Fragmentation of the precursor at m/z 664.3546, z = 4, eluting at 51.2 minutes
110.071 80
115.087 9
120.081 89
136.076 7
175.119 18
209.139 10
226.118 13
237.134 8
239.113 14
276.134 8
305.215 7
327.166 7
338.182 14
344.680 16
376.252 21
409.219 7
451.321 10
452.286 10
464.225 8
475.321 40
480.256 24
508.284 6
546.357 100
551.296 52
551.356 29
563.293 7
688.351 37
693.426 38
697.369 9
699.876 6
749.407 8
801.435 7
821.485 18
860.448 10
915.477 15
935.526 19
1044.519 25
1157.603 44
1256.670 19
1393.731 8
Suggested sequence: [TMTpro]-AVAFQNPQTHVIENLHAAAYR
Confidence: 90%
Modifications: a TMTpro tag on the N-terminus
Theoretical neutral mass: 2653.4050 Da
Precursor error: -5.9 ppm
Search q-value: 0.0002
Protein match: Cytochrome b-c1 complex subunit 2, mitochondrial (UQCRC2, P22695)
Species: Homo sapiens
Measured neutral mass: 2653.389 Da
Annotated peaks:
110.071 → immonium H
120.081 → immonium F
136.076 → immonium Y
175.119 → y1
209.139 → HV-CO internal
226.118 → PQ internal
237.134 → HV internal
239.113 → TH internal
276.134 → FQ internal
305.215 → tag ion
327.166 → PQT internal
338.182 → y2
344.680 → y6++
376.252 → b1
409.219 → y3
464.225 → PQTH internal
475.321 → b2
480.256 → y4
546.357 → b3
551.296 → y5
563.293 → PQTHV internal
688.351 → y6
693.426 → b4
697.369 → y12++
699.876 → b10++
749.407 → b11++
801.435 → y7
821.485 → b5
860.448 → y15++
915.477 → y8
935.526 → b6
1044.519 → y9
1157.603 → y10
1256.670 → y11
1393.731 → y12

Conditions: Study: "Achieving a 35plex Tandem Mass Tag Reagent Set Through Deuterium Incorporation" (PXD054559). The sample was prepared from Homo sapiens. The proteins had been digested by trypsin. The technique used to fragment the peptides was HCD.